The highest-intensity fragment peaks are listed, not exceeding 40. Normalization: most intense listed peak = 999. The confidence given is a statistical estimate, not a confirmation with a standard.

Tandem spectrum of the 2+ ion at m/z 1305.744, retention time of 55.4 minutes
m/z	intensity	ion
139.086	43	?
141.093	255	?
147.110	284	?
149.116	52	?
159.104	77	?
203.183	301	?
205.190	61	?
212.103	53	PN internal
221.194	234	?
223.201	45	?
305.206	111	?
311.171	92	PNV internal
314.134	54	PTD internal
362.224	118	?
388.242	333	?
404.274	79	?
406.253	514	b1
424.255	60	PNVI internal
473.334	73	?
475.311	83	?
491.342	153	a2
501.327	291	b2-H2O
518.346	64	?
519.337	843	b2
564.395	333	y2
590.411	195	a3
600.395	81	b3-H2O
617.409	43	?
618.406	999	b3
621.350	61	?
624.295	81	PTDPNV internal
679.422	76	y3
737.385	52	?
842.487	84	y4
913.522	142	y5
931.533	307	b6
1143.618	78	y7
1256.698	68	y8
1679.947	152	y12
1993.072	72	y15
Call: (+304.21)-TIVPTDPNVILTEAYDK(+304.21)L
ID confidence: secure, 99%
Monoisotopic mass: 2609.4777 Da
Intensity explained: 67%
Bond coverage: 10 of 17
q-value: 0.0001
Neutral mass: 2609.473 Da
Cleavage: one end was not made by the enzyme

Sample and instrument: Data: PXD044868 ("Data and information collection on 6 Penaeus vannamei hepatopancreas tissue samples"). Sampled organism(s): Penaeus vannamei. Hepatopancreas protein extraction, iTRAQ labelling of pooled subgroups (3 per group), LC-MS/MS on a Q Exactive HF. Digestion: trypsin. Which instrument? Q Exactive HF.